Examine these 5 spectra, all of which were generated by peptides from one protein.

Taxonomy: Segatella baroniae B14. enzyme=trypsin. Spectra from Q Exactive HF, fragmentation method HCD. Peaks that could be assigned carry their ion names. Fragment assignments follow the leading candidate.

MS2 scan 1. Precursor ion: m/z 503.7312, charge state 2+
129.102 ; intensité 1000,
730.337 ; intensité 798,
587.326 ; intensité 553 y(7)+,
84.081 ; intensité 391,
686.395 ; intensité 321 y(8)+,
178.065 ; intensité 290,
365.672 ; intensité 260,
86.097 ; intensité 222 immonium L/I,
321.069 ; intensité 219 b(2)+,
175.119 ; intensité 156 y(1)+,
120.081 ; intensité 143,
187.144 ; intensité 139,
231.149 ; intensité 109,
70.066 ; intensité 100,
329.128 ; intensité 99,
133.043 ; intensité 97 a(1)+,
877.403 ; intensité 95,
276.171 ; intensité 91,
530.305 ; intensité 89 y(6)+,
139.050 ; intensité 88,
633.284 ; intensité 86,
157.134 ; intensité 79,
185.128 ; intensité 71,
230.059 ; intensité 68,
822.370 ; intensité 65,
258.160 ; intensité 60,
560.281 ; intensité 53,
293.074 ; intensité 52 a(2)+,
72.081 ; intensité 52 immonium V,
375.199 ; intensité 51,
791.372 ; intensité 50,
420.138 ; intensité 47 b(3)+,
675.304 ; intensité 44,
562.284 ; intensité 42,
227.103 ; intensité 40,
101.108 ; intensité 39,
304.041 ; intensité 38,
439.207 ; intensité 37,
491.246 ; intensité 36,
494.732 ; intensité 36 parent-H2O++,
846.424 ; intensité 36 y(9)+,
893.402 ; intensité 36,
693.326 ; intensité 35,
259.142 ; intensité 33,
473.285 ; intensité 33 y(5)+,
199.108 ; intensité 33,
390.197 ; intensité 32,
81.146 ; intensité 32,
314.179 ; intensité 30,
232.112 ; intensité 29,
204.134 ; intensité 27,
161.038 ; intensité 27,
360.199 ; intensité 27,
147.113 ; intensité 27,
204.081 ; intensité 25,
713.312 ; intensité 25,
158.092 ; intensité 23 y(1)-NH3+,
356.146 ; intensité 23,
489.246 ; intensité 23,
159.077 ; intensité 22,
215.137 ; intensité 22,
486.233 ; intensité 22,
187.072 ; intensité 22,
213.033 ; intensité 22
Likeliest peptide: C[Carbamidomethyl]C[Carbamidomethyl]VGGGGIAR - 99%
Likely interfering peptide: ADFDAEGQR, charge 2, m/z 504.72; its peaks: 187.072 b(2)+, 360.199 y(3)+, 489.246 y(4)+, 560.281 y(5)+, 675.304 y(6)+, 822.370 y(7)+

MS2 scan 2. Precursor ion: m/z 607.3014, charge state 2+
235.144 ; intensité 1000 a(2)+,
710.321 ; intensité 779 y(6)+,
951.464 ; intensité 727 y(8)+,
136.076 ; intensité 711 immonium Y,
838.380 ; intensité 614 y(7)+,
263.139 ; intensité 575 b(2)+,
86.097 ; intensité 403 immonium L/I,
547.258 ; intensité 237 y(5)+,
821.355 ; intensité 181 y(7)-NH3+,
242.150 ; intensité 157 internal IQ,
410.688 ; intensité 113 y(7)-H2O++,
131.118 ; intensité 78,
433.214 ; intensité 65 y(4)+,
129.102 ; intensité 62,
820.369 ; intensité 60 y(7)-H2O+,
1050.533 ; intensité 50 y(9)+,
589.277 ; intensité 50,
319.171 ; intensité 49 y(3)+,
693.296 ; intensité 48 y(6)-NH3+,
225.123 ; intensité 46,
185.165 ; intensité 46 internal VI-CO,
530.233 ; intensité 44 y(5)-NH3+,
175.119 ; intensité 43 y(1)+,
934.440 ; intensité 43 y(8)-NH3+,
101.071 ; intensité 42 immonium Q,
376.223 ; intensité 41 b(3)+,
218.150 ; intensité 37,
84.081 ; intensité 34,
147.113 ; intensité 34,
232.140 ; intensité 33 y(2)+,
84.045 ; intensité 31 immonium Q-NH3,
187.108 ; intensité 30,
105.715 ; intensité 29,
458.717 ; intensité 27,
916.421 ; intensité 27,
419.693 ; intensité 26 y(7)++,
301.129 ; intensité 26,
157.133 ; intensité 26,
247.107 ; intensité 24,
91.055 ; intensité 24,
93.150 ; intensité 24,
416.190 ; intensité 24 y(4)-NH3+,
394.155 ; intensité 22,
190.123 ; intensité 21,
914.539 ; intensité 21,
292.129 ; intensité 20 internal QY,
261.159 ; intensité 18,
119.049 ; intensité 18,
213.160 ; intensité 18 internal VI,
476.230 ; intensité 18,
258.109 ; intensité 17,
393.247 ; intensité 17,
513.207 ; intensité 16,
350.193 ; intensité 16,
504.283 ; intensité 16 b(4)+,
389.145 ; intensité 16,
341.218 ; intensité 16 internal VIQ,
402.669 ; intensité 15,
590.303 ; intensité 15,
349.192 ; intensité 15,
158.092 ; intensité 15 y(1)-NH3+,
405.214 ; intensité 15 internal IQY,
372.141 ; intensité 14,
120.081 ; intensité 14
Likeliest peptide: YVIQYNNSGR - 99%

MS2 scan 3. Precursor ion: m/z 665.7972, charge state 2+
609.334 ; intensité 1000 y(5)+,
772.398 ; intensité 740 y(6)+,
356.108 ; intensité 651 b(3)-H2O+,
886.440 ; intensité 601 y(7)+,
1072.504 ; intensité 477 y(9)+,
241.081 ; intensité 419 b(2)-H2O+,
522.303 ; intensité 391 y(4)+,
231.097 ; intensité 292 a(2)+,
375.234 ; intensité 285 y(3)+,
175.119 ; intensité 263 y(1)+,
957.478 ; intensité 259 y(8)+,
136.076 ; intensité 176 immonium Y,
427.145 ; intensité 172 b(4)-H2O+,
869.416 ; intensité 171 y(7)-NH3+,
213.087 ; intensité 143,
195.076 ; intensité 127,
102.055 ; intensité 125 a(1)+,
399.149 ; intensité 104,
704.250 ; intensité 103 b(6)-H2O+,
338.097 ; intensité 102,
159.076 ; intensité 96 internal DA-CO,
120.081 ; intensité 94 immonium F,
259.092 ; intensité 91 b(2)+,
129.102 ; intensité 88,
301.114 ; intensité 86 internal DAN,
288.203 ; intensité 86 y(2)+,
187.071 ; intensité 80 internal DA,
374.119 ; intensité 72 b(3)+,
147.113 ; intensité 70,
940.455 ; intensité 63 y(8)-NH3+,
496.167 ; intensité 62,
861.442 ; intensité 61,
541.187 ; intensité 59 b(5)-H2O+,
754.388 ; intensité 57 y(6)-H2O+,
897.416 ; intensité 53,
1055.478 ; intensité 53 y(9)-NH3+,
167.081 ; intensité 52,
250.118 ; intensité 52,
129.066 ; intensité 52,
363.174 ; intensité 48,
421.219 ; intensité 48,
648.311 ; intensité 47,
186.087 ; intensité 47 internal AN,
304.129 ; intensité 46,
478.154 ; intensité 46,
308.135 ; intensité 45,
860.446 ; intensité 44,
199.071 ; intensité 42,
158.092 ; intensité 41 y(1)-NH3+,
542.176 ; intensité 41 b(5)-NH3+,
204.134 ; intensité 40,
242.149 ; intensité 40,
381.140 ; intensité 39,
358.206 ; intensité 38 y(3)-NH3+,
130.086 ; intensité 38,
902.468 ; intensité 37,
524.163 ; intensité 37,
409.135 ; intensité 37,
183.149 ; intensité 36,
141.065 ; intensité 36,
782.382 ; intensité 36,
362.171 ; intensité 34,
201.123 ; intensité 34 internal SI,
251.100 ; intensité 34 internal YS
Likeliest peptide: EEDANYSFSIR - 99%

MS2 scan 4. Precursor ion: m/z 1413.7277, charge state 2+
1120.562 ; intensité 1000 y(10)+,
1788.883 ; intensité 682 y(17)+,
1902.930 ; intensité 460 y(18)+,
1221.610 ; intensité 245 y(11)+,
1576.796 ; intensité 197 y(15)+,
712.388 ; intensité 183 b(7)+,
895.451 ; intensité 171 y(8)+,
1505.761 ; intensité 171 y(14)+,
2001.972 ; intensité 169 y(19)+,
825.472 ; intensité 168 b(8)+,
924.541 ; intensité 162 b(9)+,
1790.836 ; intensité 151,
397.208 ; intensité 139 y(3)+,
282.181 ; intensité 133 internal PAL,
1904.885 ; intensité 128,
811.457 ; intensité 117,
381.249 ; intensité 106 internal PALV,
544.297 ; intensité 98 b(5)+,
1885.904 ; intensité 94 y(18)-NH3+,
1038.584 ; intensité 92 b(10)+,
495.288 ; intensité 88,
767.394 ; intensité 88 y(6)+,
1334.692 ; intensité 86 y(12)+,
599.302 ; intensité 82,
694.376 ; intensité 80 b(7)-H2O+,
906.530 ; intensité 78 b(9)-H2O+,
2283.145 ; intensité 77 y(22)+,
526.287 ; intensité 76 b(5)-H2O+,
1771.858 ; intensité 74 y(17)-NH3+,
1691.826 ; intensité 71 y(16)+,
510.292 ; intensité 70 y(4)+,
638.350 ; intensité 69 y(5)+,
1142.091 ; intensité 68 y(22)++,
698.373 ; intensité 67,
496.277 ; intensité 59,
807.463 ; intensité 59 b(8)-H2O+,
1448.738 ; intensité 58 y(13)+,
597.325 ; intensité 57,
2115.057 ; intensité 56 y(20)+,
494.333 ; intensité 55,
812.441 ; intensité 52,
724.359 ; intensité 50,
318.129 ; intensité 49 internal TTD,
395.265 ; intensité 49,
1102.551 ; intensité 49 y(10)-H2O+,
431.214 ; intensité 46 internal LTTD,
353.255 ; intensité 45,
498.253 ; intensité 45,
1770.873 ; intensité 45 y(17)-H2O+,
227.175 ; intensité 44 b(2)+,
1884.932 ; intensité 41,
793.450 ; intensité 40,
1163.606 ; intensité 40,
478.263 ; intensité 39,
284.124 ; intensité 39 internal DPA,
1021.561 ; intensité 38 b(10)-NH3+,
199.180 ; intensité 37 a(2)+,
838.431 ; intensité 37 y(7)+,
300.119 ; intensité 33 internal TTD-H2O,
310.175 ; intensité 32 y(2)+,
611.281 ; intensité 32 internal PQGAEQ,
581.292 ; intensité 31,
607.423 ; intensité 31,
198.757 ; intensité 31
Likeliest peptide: ILTTDPALVNPDAGNLTPQGAEQLSYK - 99%

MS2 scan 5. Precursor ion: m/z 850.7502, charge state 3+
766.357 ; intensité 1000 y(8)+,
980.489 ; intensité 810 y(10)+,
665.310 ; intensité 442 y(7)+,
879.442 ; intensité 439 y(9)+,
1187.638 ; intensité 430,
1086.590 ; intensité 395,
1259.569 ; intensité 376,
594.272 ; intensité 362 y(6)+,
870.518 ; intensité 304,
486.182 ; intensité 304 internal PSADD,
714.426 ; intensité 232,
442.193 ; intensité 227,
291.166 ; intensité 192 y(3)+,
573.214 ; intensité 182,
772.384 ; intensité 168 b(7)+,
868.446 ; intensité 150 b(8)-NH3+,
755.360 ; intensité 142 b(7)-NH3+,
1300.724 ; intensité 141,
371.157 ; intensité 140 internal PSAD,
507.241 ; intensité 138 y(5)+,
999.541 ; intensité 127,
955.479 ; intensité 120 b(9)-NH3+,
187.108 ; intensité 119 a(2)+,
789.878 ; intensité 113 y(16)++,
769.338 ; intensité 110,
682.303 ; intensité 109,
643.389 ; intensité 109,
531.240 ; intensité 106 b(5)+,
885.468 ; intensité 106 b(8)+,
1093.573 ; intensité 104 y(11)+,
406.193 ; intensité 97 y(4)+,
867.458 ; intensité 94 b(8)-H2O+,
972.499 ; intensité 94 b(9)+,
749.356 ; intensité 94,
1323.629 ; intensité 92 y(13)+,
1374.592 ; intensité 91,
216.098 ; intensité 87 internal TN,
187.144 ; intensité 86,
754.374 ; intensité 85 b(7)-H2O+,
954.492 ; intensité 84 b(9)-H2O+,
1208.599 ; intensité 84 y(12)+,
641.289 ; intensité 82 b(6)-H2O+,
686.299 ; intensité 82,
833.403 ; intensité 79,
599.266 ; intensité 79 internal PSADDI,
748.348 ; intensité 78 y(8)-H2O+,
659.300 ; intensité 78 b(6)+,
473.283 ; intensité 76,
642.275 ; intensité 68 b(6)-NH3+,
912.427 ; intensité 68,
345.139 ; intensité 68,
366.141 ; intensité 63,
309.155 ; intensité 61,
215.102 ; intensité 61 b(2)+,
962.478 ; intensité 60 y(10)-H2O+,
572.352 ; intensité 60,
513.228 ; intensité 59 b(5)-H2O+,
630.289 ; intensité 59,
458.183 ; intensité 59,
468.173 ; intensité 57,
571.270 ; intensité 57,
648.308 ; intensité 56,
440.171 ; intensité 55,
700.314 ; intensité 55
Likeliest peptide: DVTNTQLLSPSADDITITASTDGSK - 99%
Likely interfering peptide: ANGGTLTSEGVAAVNALR, charge 2, m/z 850.95; its peaks: 473.283 y(4)+, 572.352 y(5)+, 643.389 y(6)+, 714.426 y(7)+, 870.518 y(9)+, 1086.590 y(11)+, 1187.638 y(12)+, 1300.724 y(13)+

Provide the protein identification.
Putative lipoprotein (PBR_1238, D8DYY9).

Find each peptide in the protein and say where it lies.
DVTNTQLLSPSADDITITASTDGSK (42-66), EEDANYSFSIR (111-121), YVIQYNNSGR (345-354), CCVGGGGIAR (409-418), ILTTDPALVNPDAGNLTPQGAEQLSYK (459-485).

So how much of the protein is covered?
The covered part amounts to 83 of 495 residues (17%).